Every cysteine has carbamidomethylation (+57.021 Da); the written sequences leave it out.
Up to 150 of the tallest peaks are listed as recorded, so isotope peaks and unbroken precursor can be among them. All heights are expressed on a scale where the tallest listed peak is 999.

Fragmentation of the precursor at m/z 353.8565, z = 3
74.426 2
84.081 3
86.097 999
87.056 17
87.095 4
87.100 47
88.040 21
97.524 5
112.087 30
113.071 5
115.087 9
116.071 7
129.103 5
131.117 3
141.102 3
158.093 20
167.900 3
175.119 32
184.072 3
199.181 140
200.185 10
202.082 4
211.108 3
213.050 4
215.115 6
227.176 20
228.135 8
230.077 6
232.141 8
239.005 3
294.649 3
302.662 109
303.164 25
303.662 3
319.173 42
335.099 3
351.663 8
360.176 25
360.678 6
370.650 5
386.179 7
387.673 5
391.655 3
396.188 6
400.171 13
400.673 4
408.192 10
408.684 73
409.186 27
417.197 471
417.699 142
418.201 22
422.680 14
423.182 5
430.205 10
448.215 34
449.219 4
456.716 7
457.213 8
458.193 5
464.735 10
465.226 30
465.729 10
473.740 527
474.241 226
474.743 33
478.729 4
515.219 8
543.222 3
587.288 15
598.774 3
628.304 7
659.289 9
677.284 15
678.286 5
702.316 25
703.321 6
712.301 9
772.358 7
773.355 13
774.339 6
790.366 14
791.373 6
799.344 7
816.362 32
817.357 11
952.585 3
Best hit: IINDRESGR 99%
Calculated monoisotopic mass: 1058.5469 Da | Error: +0.8 ppm | Intensity explained: 93% | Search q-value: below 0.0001 | Observed mass: 1058.548 Da
Matched peaks: 86.097 Imm-L/I | 87.056 Imm-N | 87.100 Imm-L/I isotope | 88.040 Imm-D | 112.087 Imm-R-NH3 | 158.093 y1-NH3 | 175.119 y1 | 199.181 a2 | 200.185 a2 isotope | 202.082 internal ND-CO | 215.115 y2-NH3 | 227.176 b2 | 228.135 internal IN | 230.077 internal ND | 232.141 y2 | 302.662 y5++ | 303.164 y5++ isotope | 303.662 y5++ 2nd isotope | 319.173 y3 | 351.663 y6-NH3++ | 360.176 y6++ | 360.678 y6++ isotope | 386.179 internal NDR | 408.192 y7-H2O++ | 408.684 y7-NH3++ | 409.186 y7-NH3++ isotope | 417.197 y7++ | 417.699 y7++ isotope | 418.201 y7++ 2nd isotope | 430.205 y4-H2O | 448.215 y4 | 449.219 y4 isotope | 464.735 y8-H2O++ | 465.226 y8-NH3++ | 465.729 y8-NH3++ isotope | 473.740 y8++ | 474.241 y8++ isotope | 474.743 y8++ 2nd isotope | 515.219 internal NDRE | 587.288 y5-NH3 | 702.316 y6-NH3 | 703.321 y6-NH3 isotope | 816.362 y7-NH3

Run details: Sample: Arabidopsis thaliana. Experimental condition: material: seedlings, GFP immunoprecipitate. Protease: trypsin. Acquisition was done on Q Exactive Plus.